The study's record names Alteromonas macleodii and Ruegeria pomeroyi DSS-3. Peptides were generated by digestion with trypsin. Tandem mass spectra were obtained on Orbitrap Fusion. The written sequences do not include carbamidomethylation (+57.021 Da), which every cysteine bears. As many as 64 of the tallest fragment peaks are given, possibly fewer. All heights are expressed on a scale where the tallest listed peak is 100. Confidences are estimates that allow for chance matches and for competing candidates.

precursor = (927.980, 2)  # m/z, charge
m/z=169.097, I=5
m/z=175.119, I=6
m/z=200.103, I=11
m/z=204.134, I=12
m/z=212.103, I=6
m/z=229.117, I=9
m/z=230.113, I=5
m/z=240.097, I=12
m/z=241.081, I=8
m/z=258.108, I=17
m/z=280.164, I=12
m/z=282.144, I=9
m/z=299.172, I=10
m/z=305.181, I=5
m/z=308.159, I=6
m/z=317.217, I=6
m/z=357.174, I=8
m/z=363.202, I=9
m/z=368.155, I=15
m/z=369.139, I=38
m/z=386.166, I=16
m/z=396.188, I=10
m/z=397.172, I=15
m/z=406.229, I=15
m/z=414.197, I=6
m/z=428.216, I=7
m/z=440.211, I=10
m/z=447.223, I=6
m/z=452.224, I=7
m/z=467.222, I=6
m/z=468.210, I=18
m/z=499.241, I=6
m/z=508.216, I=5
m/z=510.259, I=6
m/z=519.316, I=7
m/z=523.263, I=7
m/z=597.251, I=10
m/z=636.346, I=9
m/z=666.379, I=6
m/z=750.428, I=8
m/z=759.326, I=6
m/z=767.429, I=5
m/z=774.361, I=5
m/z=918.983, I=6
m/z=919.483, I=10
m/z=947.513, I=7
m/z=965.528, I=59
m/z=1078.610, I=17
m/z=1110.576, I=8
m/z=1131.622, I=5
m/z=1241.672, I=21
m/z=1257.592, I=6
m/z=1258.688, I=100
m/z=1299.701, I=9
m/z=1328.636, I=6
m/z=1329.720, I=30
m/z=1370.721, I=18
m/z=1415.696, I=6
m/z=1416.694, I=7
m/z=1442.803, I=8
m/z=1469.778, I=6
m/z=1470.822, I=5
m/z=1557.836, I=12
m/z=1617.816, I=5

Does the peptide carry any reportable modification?
No.

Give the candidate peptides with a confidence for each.
QEQVEYLPTTFITGTK
Posterior probability: 98%

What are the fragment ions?
305.18  y3
406.23  y4
519.32  y5
666.38  y6
767.43  y7
965.53  y9
1078.61  y10
1241.67  y11
1370.72  y12
1469.78  y13
258.11  b2
386.17  b3
947.51  y9-H2O
240.10  b2-H2O
241.08  b2-NH3
368.16  b3-H2O
369.14  b3-NH3
467.22  b4-H2O
468.21  b4-NH3
597.25  b5-NH3
759.33  b6-H2O
230.11  a2
229.12  internal-VE
357.17  internal-EQV
447.22  internal-PTTF

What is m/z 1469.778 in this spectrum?
m/z: 1469.778 | Ion: y13 | Description: the last 13 residues (VEYLPTTFITGTK), charge 1+